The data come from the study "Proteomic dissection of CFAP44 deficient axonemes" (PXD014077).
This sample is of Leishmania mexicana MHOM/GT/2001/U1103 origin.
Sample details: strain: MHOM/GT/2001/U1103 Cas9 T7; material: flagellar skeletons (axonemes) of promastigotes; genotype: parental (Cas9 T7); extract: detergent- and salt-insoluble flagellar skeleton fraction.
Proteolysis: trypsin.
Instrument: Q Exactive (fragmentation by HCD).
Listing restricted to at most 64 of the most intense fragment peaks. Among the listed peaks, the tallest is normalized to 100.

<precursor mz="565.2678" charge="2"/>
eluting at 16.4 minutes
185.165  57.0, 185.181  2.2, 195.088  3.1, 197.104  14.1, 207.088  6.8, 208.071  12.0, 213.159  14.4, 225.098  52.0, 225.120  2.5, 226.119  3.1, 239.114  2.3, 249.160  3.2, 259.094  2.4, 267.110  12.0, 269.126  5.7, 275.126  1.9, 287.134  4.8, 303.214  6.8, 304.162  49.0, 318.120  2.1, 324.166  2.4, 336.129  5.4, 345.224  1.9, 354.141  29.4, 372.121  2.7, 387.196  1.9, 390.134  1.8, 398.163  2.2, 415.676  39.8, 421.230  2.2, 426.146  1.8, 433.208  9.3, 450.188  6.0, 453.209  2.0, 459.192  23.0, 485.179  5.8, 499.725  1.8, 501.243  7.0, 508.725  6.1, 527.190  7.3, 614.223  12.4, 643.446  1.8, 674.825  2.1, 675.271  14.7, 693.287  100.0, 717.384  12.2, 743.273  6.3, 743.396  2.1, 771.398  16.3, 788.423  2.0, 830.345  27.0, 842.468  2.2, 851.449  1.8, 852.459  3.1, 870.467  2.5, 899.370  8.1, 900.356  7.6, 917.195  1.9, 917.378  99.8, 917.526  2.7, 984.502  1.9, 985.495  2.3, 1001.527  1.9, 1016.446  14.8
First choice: IVSHEMEER 99%
Calculated monoisotopic mass: 1128.5234 Da | Error: -2.0 ppm | Explained intensity: 82% | Bonds covered: 6 of 8 | Protein: Dynein heavy chain (LMXM_23_1310, E9AWF1) | Protein's organism: Leishmania mexicana | Precursor neutral mass: 1128.521 Da | Residues whose order the peaks leave open: E5-M6, E8-R9
Ion assignments:
304.162 y2
433.208 y3
693.287 y5
830.345 y6
415.676 y6(2+)
917.378 y7
459.192 y7(2+)
1016.446 y8
508.725 y8(2+)
213.159 b2
287.134 y2-17
675.271 y5-18
899.370 y7-18
900.356 y7-17
450.188 y7-18(2+)
499.725 y8-18(2+)
185.165 a2
197.104 internal SH-28
207.088 internal SH-18
225.098 internal SH
239.114 internal HE-28
259.094 internal EE
267.110 internal HE
324.166 internal VSH
336.129 internal SHE-18
354.141 internal SHE
372.121 internal EME-18
390.134 internal EME
453.209 internal VSHE
485.179 internal SHEM
527.190 internal HEME